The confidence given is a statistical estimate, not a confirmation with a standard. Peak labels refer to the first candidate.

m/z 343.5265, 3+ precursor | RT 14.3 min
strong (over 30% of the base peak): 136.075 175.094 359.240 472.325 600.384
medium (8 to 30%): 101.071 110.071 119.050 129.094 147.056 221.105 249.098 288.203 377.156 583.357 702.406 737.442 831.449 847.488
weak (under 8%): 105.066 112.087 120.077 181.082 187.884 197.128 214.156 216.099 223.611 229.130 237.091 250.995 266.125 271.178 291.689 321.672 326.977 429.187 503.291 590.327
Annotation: 288.203 [y2], 359.240 [y3], 472.325 [y4], 600.384 [y5], 737.442 [y6], 429.187 [b3], 271.178 [y2-NH3], 583.357 [y5-NH3], 266.125 [int(QH)], 101.071 [imm(Q)], 110.071 [imm(H)], 112.087 [imm(R-NH3)], 136.075 [imm(Y)]
Candidates, best first:
1. YQHQLALR: near certain, 99%
Modifications: none
Elemental formula: C46H73N15O12
Monoisotopic mass: 1027.5563 Da
Intensity explained: 55%
Bonds covered: 5 of 7
Measured neutral mass: 1027.558 Da

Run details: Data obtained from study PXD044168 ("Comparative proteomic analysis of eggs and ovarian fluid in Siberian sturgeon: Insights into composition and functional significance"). Species sampled: Acipenser baerii. Enzyme used for proteolysis: trypsin. Recorded on Orbitrap Exploris 480.